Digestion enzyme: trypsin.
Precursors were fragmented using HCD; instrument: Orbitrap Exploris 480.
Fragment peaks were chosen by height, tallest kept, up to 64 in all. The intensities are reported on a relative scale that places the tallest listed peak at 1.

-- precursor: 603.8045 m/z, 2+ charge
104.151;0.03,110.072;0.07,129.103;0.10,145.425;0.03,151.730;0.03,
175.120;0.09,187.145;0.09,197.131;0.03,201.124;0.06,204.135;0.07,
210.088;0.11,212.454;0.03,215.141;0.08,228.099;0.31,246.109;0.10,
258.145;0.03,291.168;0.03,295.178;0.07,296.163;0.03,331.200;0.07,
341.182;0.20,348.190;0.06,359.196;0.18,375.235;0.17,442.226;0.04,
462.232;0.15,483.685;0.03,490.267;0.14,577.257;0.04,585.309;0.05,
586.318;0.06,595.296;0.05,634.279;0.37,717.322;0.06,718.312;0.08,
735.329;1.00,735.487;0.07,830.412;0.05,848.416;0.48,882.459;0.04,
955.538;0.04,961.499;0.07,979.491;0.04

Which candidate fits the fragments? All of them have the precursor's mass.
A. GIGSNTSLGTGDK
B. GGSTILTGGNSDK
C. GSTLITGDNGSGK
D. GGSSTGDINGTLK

GSTLITGDNGSGK, option C. b and y ions that find a matching peak: 0 for A, 1 for B, 11 for C and 0 for D.

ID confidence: almost certain
Ions assigned:
* 129.103 = y1-H2O
* 187.145 = int(TL-CO)
* 197.131 = int(TL-H2O)
* 204.135 = y2
* 215.141 = int(TL)
* 228.099 = b3-H2O
* 246.109 = b3
* 291.168 = y3
* 331.200 = a4
* 341.182 = b4-H2O
* 348.190 = y4
* 359.196 = b4
* 462.232 = y5
* 577.257 = y6
* 595.296 = precursor-NH3++
* 634.279 = y7
* 717.322 = y8-H2O
* 718.312 = y8-NH3
* 735.329 = y8
* 830.412 = y9-H2O
* 848.416 = y9
* 961.499 = y10